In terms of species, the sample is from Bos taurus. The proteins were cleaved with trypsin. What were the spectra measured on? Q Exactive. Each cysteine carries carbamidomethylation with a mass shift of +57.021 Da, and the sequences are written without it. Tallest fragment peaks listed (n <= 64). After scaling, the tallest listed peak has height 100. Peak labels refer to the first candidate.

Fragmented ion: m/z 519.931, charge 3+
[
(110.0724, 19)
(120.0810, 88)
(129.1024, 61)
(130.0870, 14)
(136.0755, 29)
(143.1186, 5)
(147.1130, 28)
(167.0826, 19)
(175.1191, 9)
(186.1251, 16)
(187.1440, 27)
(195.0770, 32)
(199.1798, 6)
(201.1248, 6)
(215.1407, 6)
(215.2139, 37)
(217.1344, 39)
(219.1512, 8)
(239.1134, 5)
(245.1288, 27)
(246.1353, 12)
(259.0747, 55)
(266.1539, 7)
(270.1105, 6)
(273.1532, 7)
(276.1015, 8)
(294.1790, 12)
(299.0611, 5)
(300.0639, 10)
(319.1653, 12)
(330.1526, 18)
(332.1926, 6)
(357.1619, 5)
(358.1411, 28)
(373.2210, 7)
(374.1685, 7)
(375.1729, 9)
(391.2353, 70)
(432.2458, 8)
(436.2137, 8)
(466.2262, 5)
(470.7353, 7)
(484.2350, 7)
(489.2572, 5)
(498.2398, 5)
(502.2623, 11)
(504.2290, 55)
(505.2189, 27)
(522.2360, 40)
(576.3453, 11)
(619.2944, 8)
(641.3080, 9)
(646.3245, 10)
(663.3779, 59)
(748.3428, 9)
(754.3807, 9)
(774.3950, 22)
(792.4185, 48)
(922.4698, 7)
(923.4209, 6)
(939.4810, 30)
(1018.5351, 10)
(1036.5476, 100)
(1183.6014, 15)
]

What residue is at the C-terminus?
K, that is, lysine.

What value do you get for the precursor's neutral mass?
1556.771 Da; that is (m/z − 1.00728) times 3.

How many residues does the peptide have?
The peptide has 13 residues.

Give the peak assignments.
1036.55 → y_9
120.08 → imm F
391.24 → y_3
129.10 → y_1-H2O
663.38 → y_6
504.23 → b_4-H2O
259.07 → b_2-NH3
792.42 → y_7
522.24 → b_4
217.13 → int FP-CO
939.48 → y_8
358.14 → b_3-NH3
147.11 → y_1
505.22 → b_4-NH3
245.13 → int FP
774.40 → y_7-H2O
1183.60 → y_10
130.09 → y_1-NH3
294.18 → y_2
576.35 → y_5
1018.54 → y_9-H2O
748.34 → b_6-H2O
375.17 → b_3
619.29 → b_5
276.10 → b_2
374.17 → int PFE
373.22 → y_3-H2O
922.47 → y_8-NH3
273.15 → int SGK
332.19 → y_6^2
357.16 → b_3-H2O

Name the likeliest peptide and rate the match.
QM(ox)VFPFESGKPFK
Estimated probability: 0.99

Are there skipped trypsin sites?
None.

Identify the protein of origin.
Galectin (LGALS3, A6QLZ0), residues 202 to 214.

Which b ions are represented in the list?
b2, b3, b4 and b5.